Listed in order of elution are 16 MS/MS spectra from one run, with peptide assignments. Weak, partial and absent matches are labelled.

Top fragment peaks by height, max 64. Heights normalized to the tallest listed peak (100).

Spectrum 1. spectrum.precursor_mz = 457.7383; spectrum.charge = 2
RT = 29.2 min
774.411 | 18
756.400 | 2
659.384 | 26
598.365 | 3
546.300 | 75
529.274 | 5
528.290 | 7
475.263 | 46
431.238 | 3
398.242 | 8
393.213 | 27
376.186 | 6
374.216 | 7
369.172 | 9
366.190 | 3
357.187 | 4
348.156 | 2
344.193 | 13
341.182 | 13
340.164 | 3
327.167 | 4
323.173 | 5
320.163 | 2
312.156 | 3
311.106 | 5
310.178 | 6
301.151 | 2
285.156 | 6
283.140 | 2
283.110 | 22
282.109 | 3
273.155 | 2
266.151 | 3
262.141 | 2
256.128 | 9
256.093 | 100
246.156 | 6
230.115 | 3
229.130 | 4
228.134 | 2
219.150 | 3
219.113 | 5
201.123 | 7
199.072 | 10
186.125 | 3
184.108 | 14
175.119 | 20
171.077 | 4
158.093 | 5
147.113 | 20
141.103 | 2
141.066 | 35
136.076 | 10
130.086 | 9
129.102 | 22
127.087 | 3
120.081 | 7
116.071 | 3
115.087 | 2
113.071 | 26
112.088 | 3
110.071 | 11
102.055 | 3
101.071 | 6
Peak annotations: 101.071 imm. Q, 112.088 imm. R-NH3, 113.071 a2, 141.066 b2, 158.093 y1-NH3, 175.119 y1, 229.130 y2-NH3, 230.115 int(TQ), 246.156 y2, 256.093 b3, 283.140 int(ATQ-H2O), 301.151 int(ATQ), 357.187 y3-NH3, 374.216 y3, 475.263 y4, 528.290 y5-H2O, 529.274 y5-NH3, 546.300 y5, 659.384 y6, 756.400 y7-H2O, 774.411 y7
Best match: [+26.0157]-GGDLATQAR
Posterior probability: 0.85
Not ruled out: none close

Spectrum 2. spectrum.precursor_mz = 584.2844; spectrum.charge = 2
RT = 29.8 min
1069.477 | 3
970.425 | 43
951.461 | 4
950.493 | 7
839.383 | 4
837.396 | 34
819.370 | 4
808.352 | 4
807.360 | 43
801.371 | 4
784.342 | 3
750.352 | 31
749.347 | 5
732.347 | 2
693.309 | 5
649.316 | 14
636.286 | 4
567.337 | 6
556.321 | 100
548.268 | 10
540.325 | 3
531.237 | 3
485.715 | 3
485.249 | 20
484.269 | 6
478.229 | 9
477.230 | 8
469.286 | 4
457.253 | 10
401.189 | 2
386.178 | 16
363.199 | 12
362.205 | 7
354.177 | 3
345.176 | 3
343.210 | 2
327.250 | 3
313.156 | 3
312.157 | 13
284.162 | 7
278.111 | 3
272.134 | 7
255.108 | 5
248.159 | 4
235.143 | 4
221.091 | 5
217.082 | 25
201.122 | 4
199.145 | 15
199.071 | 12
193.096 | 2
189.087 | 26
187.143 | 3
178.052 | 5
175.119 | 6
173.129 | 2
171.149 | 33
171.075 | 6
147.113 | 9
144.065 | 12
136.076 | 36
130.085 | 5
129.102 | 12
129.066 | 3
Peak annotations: 129.102 y1-H2O, 130.085 y1-NH3, 147.113 y1, 189.087 a2, 199.071 b2-H2O, 217.082 b2, 248.159 y2, 312.157 b3-H2O, 345.176 y3-NH3, 362.205 y3, 477.230 y4, 531.237 y5-NH3, 548.268 y5, 649.316 y6, 732.347 y7-H2O, 837.396 y8
Best match: DTLSTTADNTK isolated at M+1
Posterior probability: 0.99
Not ruled out: none close

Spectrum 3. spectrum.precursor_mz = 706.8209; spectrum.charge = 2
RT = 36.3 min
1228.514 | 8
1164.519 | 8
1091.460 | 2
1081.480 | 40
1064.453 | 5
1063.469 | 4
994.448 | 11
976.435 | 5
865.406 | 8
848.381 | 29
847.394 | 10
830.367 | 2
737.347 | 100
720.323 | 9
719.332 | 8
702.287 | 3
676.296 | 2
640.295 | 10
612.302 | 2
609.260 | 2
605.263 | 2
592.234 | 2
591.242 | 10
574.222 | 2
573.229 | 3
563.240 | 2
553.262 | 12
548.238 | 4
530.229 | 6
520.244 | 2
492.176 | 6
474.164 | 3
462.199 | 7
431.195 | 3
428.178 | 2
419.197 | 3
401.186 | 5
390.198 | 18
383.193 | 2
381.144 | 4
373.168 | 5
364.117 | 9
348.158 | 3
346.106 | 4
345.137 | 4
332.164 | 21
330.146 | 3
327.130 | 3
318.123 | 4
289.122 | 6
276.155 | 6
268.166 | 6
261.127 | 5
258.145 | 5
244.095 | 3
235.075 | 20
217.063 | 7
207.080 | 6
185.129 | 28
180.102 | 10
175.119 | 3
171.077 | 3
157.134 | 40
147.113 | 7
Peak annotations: 147.113 y1, 157.134 a2, 185.129 b2, 207.080 int(M[+15.9949]S-CO), 217.063 int(M[+15.9949]S-H2O), 235.075 int(M[+15.9949]S), 244.095 int(NE), 258.145 y2-H2O, 261.127 int(LM[+15.9949]), 268.166 b3-CH4SO, 276.155 y2, 330.146 int(LM[+15.9949]S-H2O), 332.164 b3, 346.106 int(M[+15.9949]SE-H2O), 348.158 int(LM[+15.9949]S), 364.117 int(M[+15.9949]SE), 373.168 y3-NH3, 390.198 y3, 401.186 b4-H2O, 419.197 b4, 462.199 int(PSYN), 492.176 int(M[+15.9949]SEQ), 520.244 a5, 530.229 b5-H2O, 548.238 b5, 553.262 y4, 591.242 int(PSYNE), 612.302 b6-CH4SO, 640.295 y5, 676.296 b6, 719.332 y6-H2O, 720.323 y6-NH3, 737.347 y6, 847.394 y7-H2O, 848.381 y7-NH3, 865.406 y7, 976.435 y8-H2O, 994.448 y8, 1063.469 y9-H2O, 1064.453 y9-NH3, 1081.480 y9, 1164.519 y10-CH4SO, 1228.514 y10
Best match: ALM[+15.9949]SEQPSYNEK
Posterior probability: 0.99
Not ruled out: none close

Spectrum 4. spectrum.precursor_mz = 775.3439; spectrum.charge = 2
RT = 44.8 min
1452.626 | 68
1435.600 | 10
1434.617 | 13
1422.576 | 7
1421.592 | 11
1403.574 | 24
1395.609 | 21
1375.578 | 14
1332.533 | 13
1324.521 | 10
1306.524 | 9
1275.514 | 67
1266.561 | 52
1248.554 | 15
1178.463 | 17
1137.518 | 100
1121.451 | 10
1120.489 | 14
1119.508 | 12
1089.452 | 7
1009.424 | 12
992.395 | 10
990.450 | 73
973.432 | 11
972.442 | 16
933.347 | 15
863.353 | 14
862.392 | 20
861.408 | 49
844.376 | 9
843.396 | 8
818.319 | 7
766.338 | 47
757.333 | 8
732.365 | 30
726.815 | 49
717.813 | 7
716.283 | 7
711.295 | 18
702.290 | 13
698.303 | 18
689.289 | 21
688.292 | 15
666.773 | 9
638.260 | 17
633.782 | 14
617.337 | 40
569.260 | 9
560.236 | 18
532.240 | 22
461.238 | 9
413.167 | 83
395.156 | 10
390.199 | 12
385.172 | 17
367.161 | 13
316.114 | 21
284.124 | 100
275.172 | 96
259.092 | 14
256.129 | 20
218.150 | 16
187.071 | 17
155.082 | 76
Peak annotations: 155.082 b2, 187.071 int(GE), 218.150 y2, 256.129 a3, 259.092 int(EE), 275.172 y3, 284.124 b3, 316.114 int(GEE), 385.172 a4, 390.199 y4, 395.156 b4-H2O, 413.167 b4, 461.238 y5, 532.240 a5, 560.236 b5, 569.260 y10++, 617.337 y6, 633.782 y11++, 638.260 b11++, 666.773 b12++, 698.303 y12++, 702.290 b13++, 717.813 y13-H2O++, 726.815 y13++, 732.365 y7, 766.338 precursor-H2O++, 818.319 b7, 843.396 y8-H2O, 844.376 y8-NH3, 861.408 y8, 933.347 b8, 972.442 y9-H2O, 973.432 y9-NH3, 990.450 y9, 1089.452 b9, 1119.508 y10-H2O, 1120.489 y10-NH3, 1137.518 y10, 1248.554 y11-H2O, 1266.561 y11, 1275.514 b11, 1332.533 b12, 1375.578 a13, 1395.609 y12, 1403.574 b13, 1434.617 y13-H2O, 1435.600 y13-NH3, 1452.626 y13
Best match: PGEEFEEDRADGAK
Posterior probability: 0.99
Not ruled out: none close

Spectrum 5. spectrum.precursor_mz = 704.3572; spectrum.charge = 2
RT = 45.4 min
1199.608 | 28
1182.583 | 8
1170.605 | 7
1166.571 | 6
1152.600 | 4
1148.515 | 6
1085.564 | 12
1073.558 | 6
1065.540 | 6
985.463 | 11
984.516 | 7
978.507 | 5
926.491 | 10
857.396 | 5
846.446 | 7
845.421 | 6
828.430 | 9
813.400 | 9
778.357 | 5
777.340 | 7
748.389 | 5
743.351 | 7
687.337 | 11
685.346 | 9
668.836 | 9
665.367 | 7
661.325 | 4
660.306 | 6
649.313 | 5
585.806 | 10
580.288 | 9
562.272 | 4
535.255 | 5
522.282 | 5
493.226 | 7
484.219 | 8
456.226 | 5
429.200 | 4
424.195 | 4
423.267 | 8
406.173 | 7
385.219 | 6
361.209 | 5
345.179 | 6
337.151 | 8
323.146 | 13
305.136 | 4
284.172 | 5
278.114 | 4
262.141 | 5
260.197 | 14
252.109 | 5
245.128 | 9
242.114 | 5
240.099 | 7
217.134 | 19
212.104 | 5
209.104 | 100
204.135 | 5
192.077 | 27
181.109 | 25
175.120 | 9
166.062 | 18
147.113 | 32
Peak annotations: 147.113 y1, 181.109 a2, 209.104 b2, 252.109 int(HN), 260.197 y2, 278.114 int(YN), 305.136 b3-H2O, 323.146 b3, 406.173 int(YNQ), 423.267 y3, 424.195 b4, 429.200 b7++, 484.219 b8-H2O++, 493.226 b8++, 535.255 int(NTK[+27.9949]Y), 562.272 b5-H2O, 580.288 b5, 665.367 y5, 668.836 y10++, 743.351 b6, 828.430 y6, 857.396 b7, 984.516 y7, 985.463 b8, 1085.564 y8, 1148.515 b9, 1182.583 y9-NH3, 1199.608 y9
Best match: AHNTK[+27.9949]YNQYLK
Posterior probability: 0.90
Not ruled out: none close

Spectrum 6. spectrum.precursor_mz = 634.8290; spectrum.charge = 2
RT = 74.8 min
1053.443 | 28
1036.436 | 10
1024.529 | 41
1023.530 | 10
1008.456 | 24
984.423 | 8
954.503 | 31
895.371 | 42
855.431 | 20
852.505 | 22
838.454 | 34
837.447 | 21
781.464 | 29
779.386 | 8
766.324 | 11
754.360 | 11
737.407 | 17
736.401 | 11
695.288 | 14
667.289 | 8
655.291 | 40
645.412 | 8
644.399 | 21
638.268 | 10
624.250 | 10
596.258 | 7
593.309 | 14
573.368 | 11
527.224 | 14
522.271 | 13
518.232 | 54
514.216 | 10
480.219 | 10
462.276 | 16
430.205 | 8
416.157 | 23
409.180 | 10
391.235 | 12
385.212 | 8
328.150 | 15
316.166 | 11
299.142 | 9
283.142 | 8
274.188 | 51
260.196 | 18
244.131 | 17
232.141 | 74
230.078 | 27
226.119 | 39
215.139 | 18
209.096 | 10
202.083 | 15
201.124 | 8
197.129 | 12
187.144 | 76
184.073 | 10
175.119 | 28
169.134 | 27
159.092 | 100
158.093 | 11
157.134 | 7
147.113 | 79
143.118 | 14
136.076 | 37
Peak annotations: 147.113 y1, 159.092 imm. W, 202.083 a2, 230.078 b2, 260.196 y2, 385.212 int(AAEL), 391.235 y7++, 416.157 b3, 573.368 y5, 596.258 a5, 624.250 b5, 644.399 y6, 695.288 b6, 766.324 b7, 781.464 y7, 852.505 y8, 895.371 b8, 1008.456 b9
Best match: NDWAHAAELIK isolated at M+1
Posterior probability: 0.99
Not ruled out: none close

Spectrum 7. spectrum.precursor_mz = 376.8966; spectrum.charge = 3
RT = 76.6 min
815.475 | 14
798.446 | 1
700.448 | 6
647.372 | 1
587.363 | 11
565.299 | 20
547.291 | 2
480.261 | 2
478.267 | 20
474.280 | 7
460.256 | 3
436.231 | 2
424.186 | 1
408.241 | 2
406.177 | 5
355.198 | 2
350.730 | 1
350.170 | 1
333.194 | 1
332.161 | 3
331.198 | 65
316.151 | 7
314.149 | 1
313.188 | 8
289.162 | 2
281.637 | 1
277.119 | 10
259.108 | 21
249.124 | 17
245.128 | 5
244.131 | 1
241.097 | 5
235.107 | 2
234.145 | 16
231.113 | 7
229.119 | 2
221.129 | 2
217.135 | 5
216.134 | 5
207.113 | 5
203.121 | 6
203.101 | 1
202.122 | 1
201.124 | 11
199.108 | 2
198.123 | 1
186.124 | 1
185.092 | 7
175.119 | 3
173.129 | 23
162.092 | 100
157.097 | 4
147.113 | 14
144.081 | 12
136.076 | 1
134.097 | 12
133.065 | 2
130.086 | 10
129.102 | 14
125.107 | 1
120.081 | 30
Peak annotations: 173.129 a2, 175.119 y1, 201.124 b2, 289.162 y2, 350.730 y5++, 408.241 y6++, 474.280 y3, 587.363 y4, 700.448 y5, 798.446 y6-NH3, 815.475 y6
Best match: ISLDILK[+57.0215]NR
Posterior probability: 0.40
Not ruled out: none close

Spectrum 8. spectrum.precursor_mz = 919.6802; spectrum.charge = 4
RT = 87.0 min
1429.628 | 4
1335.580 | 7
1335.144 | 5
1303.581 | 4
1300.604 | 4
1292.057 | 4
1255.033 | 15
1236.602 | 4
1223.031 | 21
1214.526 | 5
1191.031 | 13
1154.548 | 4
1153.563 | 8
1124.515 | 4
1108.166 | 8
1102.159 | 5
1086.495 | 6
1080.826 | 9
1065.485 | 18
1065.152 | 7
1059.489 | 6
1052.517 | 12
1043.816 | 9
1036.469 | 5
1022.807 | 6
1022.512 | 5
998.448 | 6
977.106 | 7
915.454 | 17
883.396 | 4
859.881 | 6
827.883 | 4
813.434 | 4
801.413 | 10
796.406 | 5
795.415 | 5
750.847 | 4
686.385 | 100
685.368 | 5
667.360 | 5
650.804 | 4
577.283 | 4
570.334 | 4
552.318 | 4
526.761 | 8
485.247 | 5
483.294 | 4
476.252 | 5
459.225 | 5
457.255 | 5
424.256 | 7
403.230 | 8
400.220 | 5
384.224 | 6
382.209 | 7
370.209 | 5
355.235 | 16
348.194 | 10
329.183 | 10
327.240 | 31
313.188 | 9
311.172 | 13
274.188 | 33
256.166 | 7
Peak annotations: 256.166 int(AAI), 274.188 y2, 311.172 int(IQS-H2O), 313.188 int(AIQ), 327.240 a4, 329.183 int(IQS), 348.194 int(SIF), 355.235 b4, 384.224 int(AAIQ), 400.220 int(AIQS), 403.230 y3, 476.252 int(QSIF), 483.294 b5, 526.761 y9++, 552.318 b6-H2O, 570.334 b6, 577.283 y10++, 650.804 y11++, 686.385 y6, 750.847 y13++, 801.413 y7, 915.454 y8, 998.448 y26+++, 1052.517 y9, 1065.152 y28+++, 1065.485 y28+++ M+1, 1153.563 y10, 1223.031 y22-CH4SO++, 1236.602 y11-CH4SO, 1255.033 y22++, 1300.604 y11, 1303.581 b24-H2O++, 1429.628 y12
Best match: VAAIQSIFISHPTGEMM[+31.9898]QAMAEM[+15.9949]THNDPSVEVR
Posterior probability: 0.15
Not ruled out: VAAIQSIFISHPTGEMMQAM[+31.9898]AEM[+15.9949]THNDPSVEVR, probability 0.10; VAAIQSIFISHPTGEM[+31.9898]MQAMAEM[+15.9949]THNDPSVEVR, probability 0.10

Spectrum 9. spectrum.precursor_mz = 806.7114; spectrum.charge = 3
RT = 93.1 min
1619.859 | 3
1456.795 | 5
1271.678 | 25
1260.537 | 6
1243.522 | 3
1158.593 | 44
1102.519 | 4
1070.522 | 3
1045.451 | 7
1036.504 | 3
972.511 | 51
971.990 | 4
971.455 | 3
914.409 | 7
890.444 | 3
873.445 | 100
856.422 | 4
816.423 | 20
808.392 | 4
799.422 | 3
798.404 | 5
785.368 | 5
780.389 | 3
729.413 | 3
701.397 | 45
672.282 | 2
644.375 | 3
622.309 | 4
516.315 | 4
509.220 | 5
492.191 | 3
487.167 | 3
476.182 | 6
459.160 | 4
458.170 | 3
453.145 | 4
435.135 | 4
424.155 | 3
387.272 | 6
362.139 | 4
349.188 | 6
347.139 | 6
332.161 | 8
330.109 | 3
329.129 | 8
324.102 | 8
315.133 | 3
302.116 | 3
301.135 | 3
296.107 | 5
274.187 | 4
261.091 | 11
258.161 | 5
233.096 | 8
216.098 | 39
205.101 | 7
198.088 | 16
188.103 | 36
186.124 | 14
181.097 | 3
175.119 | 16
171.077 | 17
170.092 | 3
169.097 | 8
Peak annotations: 175.119 y1, 188.103 a2, 198.088 b2-H2O, 216.098 b2, 274.187 y2, 315.133 int(GQE), 329.129 b3-H2O, 330.109 b3-NH3, 347.139 b3, 362.139 int(TME), 387.272 y3, 424.155 int(MEY), 435.135 int(EYC[+57.0215]-H2O), 453.145 int(EYC[+57.0215]), 458.170 b4-H2O, 459.160 b4-NH3, 476.182 b4, 487.167 int(YC[+57.0215]Y), 516.315 y4, 644.375 y5, 701.397 y6, 890.444 y14++, 1036.504 y16++, 1243.522 b9-H2O, 1456.795 y12, 1619.859 y13
Best match: NTMEYC[+57.0215]YK[+58.0055]LWVGNGQEIVR
Posterior probability: 0.60
Not ruled out: none close

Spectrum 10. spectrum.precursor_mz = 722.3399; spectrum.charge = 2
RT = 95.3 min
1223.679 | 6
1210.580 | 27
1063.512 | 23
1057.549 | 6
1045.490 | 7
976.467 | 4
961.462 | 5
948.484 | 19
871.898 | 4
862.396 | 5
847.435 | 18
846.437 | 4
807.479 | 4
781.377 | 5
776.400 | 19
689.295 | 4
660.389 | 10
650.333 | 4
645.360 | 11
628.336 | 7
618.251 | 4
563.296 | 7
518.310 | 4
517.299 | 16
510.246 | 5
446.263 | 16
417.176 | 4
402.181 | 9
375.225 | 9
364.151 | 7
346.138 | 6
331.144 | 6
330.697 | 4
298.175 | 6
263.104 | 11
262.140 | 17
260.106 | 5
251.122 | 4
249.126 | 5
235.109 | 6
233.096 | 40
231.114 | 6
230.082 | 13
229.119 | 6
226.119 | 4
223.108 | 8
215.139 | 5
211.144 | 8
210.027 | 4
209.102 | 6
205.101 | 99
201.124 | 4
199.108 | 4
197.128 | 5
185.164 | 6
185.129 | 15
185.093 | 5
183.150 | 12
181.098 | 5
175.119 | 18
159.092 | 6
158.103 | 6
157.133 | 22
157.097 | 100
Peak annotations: 157.133 int(AL-CO), 185.129 int(AL), 201.124 int(LD-CO), 205.101 a2, 229.119 int(LD), 233.096 b2, 235.109 int(FD-CO), 260.106 int(MQ), 262.140 y2, 263.104 int(FD), 331.144 int(AMQ), 346.138 int(FDT-H2O), 364.151 int(FDT), 375.225 y3, 402.181 int(AMQA), 446.263 y4, 517.299 y5, 628.336 y6-NH3, 645.360 y6, 776.400 y7, 847.435 y8, 948.484 y9, 1063.512 y10, 1210.580 y11
Best match: TMFDTAMQAALDK isolated at M+1
Posterior probability: 0.99
Not ruled out: none close

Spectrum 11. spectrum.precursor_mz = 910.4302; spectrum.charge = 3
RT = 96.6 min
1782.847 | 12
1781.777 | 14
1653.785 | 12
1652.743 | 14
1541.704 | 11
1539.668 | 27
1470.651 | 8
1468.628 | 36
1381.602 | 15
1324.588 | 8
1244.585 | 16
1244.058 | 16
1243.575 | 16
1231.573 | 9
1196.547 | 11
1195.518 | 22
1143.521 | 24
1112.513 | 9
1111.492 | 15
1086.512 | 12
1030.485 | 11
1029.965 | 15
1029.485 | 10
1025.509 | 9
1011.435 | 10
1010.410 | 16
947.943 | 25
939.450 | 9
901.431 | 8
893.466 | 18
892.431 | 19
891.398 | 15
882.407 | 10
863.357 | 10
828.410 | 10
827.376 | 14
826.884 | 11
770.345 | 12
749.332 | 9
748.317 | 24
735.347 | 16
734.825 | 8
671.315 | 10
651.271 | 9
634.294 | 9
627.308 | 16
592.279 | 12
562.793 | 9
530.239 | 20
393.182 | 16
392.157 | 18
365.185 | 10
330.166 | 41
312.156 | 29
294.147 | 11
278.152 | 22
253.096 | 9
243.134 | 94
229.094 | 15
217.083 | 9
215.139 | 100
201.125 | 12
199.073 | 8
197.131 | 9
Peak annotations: 199.073 int(ES-H2O), 201.125 int(SL), 215.139 a2, 217.083 int(ES), 229.094 int(NN), 243.134 b2, 253.096 int(HD), 278.152 y2, 312.156 b3-H2O, 330.166 b3, 392.157 int(NNY), 393.182 y3, 530.239 y4, 734.825 y13++, 748.317 y6, 770.345 y14++, 826.884 y15++, 882.407 y16-H2O++, 891.398 y16++, 947.943 y17++, 1010.410 y8, 1025.509 b19-H2O++, 1029.485 y18++, 1143.521 y20++, 1195.518 y10, 1243.575 y22++, 1324.588 y11, 1381.602 y12, 1468.628 y13, 1539.668 y14, 1652.743 y15, 1781.777 y16
Best match: IESLNNYLELASGEGKFDSMHDMK isolated at M+1
Posterior probability: 0.99
Not ruled out: none close

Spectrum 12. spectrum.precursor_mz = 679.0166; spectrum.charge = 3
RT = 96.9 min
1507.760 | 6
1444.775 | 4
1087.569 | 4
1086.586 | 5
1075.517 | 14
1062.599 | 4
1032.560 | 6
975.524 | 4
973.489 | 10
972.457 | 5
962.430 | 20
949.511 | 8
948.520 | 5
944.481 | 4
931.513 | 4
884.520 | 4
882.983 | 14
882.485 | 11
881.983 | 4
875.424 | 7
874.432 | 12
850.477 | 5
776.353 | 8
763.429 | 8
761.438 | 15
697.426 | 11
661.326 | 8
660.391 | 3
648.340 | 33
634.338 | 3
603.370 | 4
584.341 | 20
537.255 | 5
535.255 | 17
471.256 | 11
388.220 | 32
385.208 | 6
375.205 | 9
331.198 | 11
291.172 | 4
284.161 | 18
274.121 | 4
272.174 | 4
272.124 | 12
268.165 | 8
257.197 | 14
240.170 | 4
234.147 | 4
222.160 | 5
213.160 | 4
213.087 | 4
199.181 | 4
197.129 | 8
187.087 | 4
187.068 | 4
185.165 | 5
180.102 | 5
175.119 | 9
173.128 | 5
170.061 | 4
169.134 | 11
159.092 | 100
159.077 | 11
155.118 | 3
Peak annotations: 159.077 a2, 187.068 b2, 375.205 y3, 634.338 y5, 972.457 b8
Best match: DAYIHPQFLTDVMKPMK isolated at M+1
Posterior probability: 0.25
Not ruled out: none close

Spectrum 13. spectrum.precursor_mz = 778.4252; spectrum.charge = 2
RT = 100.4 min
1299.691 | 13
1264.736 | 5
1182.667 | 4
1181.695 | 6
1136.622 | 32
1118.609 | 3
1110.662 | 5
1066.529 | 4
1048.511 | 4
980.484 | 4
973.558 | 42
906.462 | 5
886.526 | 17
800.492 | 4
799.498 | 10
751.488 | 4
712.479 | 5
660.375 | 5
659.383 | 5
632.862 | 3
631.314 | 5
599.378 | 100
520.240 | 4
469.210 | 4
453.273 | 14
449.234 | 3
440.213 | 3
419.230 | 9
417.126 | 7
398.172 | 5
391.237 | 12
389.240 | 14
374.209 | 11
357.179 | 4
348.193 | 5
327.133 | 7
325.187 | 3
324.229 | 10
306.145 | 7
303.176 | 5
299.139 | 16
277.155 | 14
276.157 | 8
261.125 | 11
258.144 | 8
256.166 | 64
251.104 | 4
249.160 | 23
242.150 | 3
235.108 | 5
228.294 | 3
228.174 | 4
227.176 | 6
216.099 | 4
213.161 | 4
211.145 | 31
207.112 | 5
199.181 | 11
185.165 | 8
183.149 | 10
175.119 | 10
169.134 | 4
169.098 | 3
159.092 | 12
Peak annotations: 183.149 int(IP-CO), 199.181 int(LL-CO), 211.145 int(IP), 227.176 int(LL), 228.174 a3, 249.160 int(LY-CO), 251.104 int(YS), 256.166 b3, 258.144 y2-H2O, 276.157 y2, 277.155 int(LY), 299.139 int(YY-CO), 324.229 int(IPL), 327.133 int(YY), 348.193 int(ALY), 389.240 y3, 391.237 a4, 419.230 b4, 453.273 int(PLLE), 599.378 y5, 799.498 y7, 886.526 y8, 973.558 y9, 1118.609 y10-H2O, 1136.622 y10, 1299.691 y11
Best match: AALYYSSSIPLLEK isolated at M+1
Posterior probability: 0.99
Not ruled out: none close

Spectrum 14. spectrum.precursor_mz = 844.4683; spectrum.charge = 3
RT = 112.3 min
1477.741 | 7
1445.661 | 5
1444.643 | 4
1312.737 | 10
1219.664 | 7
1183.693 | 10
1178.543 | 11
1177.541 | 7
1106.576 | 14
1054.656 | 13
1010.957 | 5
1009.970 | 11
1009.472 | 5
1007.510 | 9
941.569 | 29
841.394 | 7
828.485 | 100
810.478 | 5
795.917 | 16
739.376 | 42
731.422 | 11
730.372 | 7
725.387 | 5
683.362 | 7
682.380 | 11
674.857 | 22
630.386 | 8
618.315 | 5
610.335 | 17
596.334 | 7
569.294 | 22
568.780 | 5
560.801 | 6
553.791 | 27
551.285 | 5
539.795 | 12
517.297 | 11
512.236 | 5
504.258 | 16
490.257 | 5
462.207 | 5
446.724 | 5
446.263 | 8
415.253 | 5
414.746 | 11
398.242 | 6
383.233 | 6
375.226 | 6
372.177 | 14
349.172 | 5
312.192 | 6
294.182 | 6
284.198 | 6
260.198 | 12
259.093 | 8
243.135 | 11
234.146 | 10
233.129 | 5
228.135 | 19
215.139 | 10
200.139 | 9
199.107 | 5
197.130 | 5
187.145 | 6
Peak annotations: 187.145 a2, 197.130 b2-H2O, 199.107 int(PT), 215.139 b2, 243.135 int(LE), 259.093 int(EE), 260.198 y2, 294.182 int(LPT-H2O), 312.192 int(LPT), 372.177 int(LEE), 375.226 y3, 414.746 y8++, 446.263 y4, 504.258 b8++, 517.297 y5, 553.791 b9++, 569.294 int(PTLAAD), 610.335 b10++, 630.386 y6, 674.857 b11++, 730.372 b12-H2O++, 739.376 b12++, 795.917 b13++, 810.478 y8-H2O, 828.485 y8, 941.569 y9, 1007.510 b8, 1054.656 y10, 1106.576 b9, 1183.693 y11, 1219.664 b10, 1312.737 y12, 1477.741 b12
Best match: LTHK[+57.0215]HDAFVLEEILPTLAADLK
Posterior probability: 0.30
Not ruled out: LTH[+57.0215]KHDAFVLEEILPTLAADLK, probability 0.20; LTHKH[+57.0215]DAFVLEEILPTLAADLK, probability 0.20

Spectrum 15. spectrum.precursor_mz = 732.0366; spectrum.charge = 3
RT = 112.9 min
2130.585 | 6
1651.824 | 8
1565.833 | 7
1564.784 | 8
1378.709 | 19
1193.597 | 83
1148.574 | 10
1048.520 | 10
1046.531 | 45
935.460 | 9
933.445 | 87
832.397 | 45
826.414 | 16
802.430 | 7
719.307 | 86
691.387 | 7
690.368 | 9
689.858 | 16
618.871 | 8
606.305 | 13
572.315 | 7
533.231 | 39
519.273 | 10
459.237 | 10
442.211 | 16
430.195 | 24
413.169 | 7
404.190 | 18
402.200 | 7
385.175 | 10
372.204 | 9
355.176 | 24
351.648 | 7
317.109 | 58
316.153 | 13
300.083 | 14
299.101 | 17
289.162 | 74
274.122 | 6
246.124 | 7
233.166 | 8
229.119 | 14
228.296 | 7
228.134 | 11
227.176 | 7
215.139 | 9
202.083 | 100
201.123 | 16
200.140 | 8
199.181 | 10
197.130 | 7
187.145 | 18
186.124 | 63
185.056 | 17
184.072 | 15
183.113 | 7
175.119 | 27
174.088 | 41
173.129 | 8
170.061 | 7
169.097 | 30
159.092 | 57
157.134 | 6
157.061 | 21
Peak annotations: 159.092 imm. W, 174.088 a2, 175.119 y1, 184.072 b2-H2O, 185.056 b2-NH3, 202.083 b2, 289.162 y2, 299.101 b3-H2O, 300.083 b3-NH3, 316.153 int(SDL), 317.109 b3, 402.200 a4, 413.169 b4-NH3, 430.195 b4, 689.858 y10++, 826.414 y12++, 1378.709 y10, 1564.784 y11, 1651.824 y12
Best match: NSDLISWK[+58.0055]FITLWENNR
Posterior probability: 0.65
Not ruled out: none close

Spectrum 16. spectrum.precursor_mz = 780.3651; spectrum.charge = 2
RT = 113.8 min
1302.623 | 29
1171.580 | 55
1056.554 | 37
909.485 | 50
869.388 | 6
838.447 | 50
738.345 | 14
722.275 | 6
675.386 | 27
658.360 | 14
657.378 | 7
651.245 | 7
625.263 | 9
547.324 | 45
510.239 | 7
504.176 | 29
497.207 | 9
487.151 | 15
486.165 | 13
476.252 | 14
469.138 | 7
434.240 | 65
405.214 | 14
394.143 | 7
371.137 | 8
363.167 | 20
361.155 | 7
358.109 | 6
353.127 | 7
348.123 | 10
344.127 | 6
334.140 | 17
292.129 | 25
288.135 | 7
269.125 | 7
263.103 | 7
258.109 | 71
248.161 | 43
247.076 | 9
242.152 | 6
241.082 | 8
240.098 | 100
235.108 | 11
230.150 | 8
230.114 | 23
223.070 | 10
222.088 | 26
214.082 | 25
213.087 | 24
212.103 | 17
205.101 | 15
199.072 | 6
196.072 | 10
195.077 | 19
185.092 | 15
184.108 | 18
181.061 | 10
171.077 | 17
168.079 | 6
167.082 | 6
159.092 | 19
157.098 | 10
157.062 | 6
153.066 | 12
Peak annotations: 157.062 b1, 159.092 imm. W, 230.114 a2, 230.150 y2-H2O, 235.108 int(AY), 240.098 b2-H2O, 241.082 b2-NH3, 242.152 int(QL), 247.076 int(MD), 248.161 y2, 258.109 b2, 263.103 int(DF), 288.135 int(WT), 292.129 int(YQ), 334.140 int(DFA), 348.123 int(TMD), 361.155 a3, 363.167 int(AYQ), 371.137 b3-H2O, 394.143 int(MDF), 405.214 int(YQL), 434.240 y3, 476.252 int(AYQL), 486.165 b4-H2O, 487.151 b4-NH3, 497.207 int(DFAY), 504.176 b4, 510.239 int(FAYQ), 547.324 y4, 651.245 b5, 657.378 y5-H2O, 658.360 y5-NH3, 675.386 y5, 838.447 y6, 909.485 y7, 1056.554 y8, 1171.580 y9, 1302.623 y10
Best match: [+42.0106]-NTMDFAYQLWTK
Posterior probability: 0.85
Not ruled out: none close

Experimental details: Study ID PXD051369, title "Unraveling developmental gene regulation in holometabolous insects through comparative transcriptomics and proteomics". organism=Bombyx mori. Sample conditions: material: whole animal; time: egg, freshly laid (white); stage: egg. The protein sample was treated with trypsin for digestion. Acquisition: HCD on Orbitrap Exploris 480.